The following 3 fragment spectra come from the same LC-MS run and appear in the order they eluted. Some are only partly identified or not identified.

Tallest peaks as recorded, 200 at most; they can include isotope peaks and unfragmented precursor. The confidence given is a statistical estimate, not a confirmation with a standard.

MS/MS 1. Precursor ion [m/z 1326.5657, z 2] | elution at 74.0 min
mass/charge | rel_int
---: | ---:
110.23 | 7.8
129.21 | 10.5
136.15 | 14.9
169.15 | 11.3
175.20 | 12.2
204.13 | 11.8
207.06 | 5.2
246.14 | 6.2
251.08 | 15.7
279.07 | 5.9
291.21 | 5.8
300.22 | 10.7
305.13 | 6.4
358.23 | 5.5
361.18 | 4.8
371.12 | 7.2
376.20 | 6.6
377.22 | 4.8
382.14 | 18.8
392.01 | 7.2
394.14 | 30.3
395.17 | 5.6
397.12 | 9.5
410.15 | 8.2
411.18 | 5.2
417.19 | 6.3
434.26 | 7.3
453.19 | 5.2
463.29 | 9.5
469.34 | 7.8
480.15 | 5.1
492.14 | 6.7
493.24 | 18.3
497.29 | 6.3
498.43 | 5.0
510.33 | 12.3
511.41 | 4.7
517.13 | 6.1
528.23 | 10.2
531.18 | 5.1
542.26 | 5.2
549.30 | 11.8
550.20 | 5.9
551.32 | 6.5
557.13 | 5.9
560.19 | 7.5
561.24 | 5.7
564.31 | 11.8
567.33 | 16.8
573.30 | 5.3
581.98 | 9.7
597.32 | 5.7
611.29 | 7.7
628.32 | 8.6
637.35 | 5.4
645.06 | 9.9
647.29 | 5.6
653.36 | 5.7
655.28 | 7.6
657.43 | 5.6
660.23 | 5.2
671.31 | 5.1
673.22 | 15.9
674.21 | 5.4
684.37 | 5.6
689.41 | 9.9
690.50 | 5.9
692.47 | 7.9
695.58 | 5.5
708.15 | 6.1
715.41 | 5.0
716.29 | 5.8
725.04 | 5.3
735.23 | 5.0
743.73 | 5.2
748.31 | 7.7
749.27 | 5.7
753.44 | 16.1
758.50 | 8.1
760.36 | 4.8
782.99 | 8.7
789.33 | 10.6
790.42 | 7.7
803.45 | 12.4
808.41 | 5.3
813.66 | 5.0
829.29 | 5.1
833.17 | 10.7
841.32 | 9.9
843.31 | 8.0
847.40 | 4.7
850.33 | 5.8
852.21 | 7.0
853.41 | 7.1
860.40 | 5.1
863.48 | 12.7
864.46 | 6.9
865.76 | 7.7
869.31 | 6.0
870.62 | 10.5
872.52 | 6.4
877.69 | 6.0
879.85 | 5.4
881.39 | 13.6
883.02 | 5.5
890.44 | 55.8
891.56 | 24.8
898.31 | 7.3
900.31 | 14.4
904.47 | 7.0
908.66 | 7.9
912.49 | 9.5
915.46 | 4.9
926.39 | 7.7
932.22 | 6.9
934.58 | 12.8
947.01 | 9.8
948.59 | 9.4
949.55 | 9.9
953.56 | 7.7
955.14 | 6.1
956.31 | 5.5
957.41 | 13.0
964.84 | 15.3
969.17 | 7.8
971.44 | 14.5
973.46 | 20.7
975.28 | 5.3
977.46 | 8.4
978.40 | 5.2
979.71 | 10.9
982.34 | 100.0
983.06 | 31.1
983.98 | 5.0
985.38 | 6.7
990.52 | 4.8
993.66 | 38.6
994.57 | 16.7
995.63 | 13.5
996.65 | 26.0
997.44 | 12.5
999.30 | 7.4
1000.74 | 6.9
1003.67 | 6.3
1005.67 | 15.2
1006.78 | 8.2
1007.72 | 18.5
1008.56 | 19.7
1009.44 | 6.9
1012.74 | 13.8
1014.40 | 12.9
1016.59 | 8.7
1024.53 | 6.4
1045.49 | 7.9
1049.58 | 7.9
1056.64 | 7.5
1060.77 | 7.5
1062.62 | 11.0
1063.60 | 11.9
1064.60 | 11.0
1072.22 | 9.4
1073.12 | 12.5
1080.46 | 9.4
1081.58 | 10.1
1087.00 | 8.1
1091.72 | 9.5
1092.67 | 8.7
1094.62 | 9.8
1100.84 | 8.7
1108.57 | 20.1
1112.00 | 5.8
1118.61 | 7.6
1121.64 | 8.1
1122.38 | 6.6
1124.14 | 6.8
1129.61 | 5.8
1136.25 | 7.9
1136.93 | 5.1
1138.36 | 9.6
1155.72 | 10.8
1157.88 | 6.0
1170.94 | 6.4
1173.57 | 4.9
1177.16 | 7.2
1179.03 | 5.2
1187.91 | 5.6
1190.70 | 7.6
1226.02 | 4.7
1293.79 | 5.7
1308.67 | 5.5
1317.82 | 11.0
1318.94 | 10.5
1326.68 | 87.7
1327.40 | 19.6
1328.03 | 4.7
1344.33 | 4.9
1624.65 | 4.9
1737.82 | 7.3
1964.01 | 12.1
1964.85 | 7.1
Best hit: MFCAGYLEGGKDSCQGDSGGPVVCSGK [very likely, 90%]
Annotated peaks: 136.15 = imm. Y, 204.13 = y2, 251.08 = a2, 279.07 = b2, 291.21 = y3, 376.20 = y4-H2O, 382.14 = b3, 394.14 = y4, 395.17 = y4 iso1, 453.19 = b4, 492.14 = b5-H2O, 493.24 = y5, 647.29 = y14++, 655.28 = b6-H2O, 671.31 = y7-H2O, 673.22 = b6, 674.21 = b6 iso1, 689.41 = y7, 748.31 = y16++, 803.45 = y9, 872.52 = y10-H2O, 890.44 = y10, 891.56 = y10 iso1, 915.46 = b8, 982.34 = b20++, 1045.49 = y12-NH3, 1062.62 = y12, 1072.22 = y22++, 1080.46 = b22++, 1129.61 = a11, 1173.57 = y13-NH3, 1317.82 = p-H2O++, 1737.82 = y19

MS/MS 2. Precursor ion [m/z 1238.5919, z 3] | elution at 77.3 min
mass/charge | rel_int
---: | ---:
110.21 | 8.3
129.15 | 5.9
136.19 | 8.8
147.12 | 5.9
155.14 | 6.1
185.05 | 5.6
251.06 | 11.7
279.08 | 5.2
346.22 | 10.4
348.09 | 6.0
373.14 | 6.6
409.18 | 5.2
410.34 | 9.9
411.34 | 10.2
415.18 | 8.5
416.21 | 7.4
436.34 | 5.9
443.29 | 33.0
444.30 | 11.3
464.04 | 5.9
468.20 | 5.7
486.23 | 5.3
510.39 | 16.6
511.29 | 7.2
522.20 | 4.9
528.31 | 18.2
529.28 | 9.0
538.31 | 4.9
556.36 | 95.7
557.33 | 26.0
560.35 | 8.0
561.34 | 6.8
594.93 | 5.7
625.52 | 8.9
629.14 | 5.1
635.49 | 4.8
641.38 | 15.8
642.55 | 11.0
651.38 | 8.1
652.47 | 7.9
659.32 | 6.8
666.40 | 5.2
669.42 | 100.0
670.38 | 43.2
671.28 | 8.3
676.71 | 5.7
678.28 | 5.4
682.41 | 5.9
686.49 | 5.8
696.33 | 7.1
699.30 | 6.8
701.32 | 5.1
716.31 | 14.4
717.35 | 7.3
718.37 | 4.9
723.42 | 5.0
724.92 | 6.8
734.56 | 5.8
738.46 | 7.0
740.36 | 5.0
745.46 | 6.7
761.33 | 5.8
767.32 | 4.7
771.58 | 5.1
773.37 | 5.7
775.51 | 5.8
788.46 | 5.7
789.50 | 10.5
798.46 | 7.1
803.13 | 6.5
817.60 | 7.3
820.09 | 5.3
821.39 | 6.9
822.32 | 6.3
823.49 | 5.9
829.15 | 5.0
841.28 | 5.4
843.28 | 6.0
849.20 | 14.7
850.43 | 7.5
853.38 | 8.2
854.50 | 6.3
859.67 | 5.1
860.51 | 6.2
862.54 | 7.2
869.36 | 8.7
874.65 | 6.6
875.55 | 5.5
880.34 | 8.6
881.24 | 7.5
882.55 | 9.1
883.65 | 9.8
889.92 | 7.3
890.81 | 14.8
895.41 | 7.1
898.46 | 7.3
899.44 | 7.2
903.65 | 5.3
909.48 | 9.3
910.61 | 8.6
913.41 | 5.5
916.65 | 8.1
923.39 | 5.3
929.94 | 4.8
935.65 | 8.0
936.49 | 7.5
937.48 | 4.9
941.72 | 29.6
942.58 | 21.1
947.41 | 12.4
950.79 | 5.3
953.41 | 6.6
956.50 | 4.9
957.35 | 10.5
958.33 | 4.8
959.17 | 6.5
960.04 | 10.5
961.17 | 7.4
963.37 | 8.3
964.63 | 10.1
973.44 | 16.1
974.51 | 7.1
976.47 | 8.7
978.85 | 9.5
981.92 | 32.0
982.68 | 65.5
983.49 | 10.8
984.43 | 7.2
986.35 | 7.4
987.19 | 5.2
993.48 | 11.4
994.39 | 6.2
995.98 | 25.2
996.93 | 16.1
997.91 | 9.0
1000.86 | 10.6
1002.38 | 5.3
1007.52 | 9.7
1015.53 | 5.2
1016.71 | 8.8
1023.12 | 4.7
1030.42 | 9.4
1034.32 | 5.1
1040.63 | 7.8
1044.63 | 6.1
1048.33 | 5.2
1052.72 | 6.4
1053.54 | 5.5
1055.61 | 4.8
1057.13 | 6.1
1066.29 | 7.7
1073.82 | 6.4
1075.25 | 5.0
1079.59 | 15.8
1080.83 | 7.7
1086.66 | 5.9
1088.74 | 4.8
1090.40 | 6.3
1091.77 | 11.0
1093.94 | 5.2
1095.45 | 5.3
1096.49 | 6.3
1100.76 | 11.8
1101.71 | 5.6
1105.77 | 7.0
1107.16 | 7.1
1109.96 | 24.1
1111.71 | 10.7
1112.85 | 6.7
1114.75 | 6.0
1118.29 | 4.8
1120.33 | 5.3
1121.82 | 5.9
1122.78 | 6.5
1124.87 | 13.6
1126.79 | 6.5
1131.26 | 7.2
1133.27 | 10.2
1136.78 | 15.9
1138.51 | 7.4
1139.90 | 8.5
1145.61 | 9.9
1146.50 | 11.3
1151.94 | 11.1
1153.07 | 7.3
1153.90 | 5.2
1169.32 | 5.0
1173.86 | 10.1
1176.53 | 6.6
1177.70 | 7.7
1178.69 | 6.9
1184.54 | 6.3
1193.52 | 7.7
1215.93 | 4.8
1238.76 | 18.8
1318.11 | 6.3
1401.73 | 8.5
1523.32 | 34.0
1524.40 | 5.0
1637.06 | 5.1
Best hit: SFAHLLPSPEPSPEGSYVGQHSQGLGGHYADSYLK via the M+1 peak [long shot, 35%] or SFAHLLPSPEPSPEGSYVGQHSQ[+0.9840]GLGGHYADSYLK [long shot, 10%] or SFAHLLPSPEPSPEGSYVGQ[+0.9840]HSQGLGGHYADSYLK [long shot, 10%]
Annotated peaks (first sequence): 110.21 = imm. H, 136.19 = imm. Y, 147.12 = y1, 443.29 = b4, 444.30 = b4 iso1, 510.39 = y4, 511.29 = y4 iso1, 528.31 = a5, 538.31 = b5-H2O, 556.36 = b5, 557.33 = b5 iso1, 625.52 = y5, 651.38 = b6-H2O, 669.42 = b6, 670.38 = b6 iso1, 696.33 = y6, 853.38 = b8, 909.48 = y17++, 1030.42 = b30+++, 1079.59 = b10, 1100.76 = b21-H2O++, 1109.96 = b21++, 1136.78 = y32+++

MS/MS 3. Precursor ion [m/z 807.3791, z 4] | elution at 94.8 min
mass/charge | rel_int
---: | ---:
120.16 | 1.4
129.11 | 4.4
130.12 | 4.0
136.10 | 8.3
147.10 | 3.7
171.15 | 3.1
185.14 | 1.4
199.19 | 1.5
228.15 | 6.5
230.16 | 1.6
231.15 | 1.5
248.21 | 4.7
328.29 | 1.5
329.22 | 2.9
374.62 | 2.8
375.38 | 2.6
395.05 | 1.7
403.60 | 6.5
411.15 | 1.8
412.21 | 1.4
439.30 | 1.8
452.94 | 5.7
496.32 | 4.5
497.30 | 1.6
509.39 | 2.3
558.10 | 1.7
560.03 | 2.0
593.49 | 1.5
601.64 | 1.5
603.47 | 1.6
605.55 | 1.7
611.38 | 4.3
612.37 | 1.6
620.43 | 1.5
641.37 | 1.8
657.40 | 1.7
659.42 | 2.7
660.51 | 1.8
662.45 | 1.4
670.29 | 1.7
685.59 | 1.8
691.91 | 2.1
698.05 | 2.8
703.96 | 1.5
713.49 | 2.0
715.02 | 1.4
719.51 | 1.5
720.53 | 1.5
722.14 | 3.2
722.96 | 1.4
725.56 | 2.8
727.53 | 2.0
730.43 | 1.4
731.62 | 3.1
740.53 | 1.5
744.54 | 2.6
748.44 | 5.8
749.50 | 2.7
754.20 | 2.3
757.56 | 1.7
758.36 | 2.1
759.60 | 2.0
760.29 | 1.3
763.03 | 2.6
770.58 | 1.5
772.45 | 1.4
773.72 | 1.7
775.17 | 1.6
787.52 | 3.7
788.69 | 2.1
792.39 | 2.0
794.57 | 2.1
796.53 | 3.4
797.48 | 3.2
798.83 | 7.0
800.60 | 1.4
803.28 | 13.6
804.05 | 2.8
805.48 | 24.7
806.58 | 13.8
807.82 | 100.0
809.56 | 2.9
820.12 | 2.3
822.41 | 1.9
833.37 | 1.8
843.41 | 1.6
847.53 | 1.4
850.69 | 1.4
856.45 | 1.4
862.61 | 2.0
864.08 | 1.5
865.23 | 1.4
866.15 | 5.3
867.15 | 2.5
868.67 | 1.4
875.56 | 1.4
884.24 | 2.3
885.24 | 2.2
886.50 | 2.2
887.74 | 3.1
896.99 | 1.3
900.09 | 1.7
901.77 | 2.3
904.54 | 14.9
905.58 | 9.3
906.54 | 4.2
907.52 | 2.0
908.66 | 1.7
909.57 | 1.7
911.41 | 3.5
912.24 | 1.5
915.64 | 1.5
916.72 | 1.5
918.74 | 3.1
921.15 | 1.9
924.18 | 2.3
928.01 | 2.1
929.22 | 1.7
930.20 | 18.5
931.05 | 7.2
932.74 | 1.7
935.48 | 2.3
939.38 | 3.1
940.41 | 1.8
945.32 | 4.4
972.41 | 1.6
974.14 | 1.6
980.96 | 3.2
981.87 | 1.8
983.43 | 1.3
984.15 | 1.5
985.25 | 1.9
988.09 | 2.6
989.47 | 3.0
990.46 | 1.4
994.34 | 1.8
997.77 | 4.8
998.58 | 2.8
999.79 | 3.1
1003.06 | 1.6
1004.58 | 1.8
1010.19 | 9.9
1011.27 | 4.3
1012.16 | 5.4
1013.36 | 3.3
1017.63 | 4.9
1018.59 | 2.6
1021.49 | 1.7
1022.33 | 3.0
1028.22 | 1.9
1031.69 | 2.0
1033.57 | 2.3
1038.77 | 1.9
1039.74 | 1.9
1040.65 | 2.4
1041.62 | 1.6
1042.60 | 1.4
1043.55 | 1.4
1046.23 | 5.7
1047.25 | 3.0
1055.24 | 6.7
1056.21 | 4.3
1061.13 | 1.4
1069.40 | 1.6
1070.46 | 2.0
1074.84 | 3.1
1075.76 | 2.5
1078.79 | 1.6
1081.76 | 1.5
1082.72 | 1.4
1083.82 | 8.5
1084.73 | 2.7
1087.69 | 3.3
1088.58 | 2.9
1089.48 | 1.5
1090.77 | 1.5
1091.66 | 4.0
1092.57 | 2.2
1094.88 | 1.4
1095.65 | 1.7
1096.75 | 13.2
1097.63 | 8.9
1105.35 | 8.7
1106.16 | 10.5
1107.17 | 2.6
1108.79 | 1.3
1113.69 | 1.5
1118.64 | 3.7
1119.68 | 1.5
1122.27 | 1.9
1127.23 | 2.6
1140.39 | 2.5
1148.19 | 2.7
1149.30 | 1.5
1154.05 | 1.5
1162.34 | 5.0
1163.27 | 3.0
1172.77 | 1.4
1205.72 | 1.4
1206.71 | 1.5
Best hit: RAIVHCLCPCLKN[+0.9840]YDFGSSTETSDSHLTK [likely, 70%]
Annotated peaks: 120.16 = imm. F, 136.10 = imm. Y, 147.10 = y1, 228.15 = b2, 248.21 = y2, 662.45 = b6-H2O, 787.52 = y7, 788.69 = y7 iso1, 803.28 = p-H2O++++, 866.15 = b15++, 930.20 = y25+++ or b16-H2O++, 1017.63 = y9, 1018.59 = y9 iso1, 1046.23 = b19-H2O++, 1055.24 = b19++, 1096.75 = b20-H2O++ or b10, 1105.35 = b20++, 1118.64 = y10, 1119.68 = y10 iso1, 1205.72 = y11

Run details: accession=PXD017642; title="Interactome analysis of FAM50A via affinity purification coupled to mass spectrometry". The biological source of the sample is Homo sapiens. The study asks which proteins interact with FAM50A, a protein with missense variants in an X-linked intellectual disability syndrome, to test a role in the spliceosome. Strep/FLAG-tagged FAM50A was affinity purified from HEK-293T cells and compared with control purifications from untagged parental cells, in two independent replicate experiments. Experimental condition: strain: HEK-293T/17; material: cells, whole-cell extract; extract: streptavidin affinity purification, on-bead tryptic digest. Digestion of the proteins employed trypsin. Fragmentation by HCD; spectra measured on Orbitrap Fusion. Fragment m/z values are accurate only to about 0.5.